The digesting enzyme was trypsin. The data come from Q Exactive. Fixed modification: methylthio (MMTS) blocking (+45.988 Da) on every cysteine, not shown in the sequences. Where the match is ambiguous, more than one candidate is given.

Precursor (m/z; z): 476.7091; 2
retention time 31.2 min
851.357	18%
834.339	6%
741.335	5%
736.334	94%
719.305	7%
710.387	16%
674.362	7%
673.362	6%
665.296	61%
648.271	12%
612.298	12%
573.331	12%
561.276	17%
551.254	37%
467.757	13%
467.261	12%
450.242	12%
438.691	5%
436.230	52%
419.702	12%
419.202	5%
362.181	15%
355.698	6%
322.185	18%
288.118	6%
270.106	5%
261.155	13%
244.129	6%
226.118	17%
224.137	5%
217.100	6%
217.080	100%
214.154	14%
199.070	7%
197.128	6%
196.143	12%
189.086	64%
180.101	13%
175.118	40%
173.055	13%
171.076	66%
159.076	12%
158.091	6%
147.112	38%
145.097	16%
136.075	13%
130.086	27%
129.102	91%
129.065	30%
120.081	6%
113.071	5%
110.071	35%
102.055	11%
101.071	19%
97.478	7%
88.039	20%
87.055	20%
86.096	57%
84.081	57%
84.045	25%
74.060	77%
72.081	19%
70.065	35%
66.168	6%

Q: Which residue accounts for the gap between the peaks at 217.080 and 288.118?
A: The gap is 71.038, which matches alanine (A), residue mass 71.037.

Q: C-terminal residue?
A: R, arginine.

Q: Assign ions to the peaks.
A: y1 +R 175.118, y2 +F 322.185, y3 +N 436.230, y4 +D 551.254, y5 +N 665.296, y6 +A 736.334, y7 +D 851.357, b2 +TD 217.080, b3 +A 288.118, y1-NH3 158.091, y3-NH3 419.202, y5-NH3 648.271, y6-NH3 719.305, y7-NH3 834.339, b2-H2O 199.070, b3-H2O 270.106, a1 74.060, a2 189.086, imm. N 87.055, imm. D 88.039, imm. F 120.081

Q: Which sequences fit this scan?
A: TDANDNFR
Confidence: confident